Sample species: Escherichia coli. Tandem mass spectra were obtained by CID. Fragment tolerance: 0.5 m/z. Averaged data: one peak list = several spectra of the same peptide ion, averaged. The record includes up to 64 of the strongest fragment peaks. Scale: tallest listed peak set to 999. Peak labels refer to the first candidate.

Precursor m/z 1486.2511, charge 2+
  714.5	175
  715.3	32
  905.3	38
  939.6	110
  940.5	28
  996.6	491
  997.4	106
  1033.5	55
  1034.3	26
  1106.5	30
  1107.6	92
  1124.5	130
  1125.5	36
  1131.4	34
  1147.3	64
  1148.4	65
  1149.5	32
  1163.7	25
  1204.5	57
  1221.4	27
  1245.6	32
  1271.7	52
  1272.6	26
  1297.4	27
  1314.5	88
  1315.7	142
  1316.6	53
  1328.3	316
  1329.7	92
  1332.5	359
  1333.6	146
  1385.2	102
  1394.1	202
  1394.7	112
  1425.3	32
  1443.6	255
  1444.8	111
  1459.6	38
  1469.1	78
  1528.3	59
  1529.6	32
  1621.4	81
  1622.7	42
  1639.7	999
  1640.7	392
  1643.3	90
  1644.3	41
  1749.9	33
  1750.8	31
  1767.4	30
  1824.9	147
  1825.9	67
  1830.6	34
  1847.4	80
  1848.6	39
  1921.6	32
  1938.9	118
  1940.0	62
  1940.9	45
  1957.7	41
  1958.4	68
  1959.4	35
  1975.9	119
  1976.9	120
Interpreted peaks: {"714.5": "y6", "939.6": "y8", "996.6": "y9", "1124.5": "y10", "1271.7": "y11", "1328.3": "y12", "1443.6": "y13", "1639.7": "y15", "1824.9": "y17", "1938.9": "y18", "1245.6": "y22²⁺", "1394.1": "y25²⁺", "905.3": "b8", "1033.5": "b9", "1204.5": "b11", "1332.5": "b12", "1975.9": "b18", "1106.5": "y10-H2O", "1622.7": "y15-NH3", "1749.9": "y16-H2O", "1385.2": "y25-H2O²⁺", "1314.5": "b12-H2O", "1315.7": "b12-NH3", "1107.6": "y20²⁺ or y10-NH3", "940.5": "y8 13C", "997.4": "y9 13C", "1034.3": "b9 13C", "1125.5": "y10 13C", "1272.6": "y11 13C", "1316.6": "b12-NH3 13C", "1333.6": "b12 13C", "1640.7": "y15 13C", "1825.9": "y17 13C", "1940.0": "y18 13C", "1976.9": "b18 13C"}
What it could be: {"AIPTVYLFQNGQPVDGFQGPQPEEAIR": "99%"}
Elemental formula: C135H203N35O41
Explained intensity: 78%
Backbone bonds with an ion: 14 of 26
Protein: Chaperedoxin (cnoX, P77395)
Location: 77-103
Organism: Escherichia coli
Order not shown by the fragments: A1-I2, P3-V5, Y6-F8, P13-V14, P20-Q21, P22-R27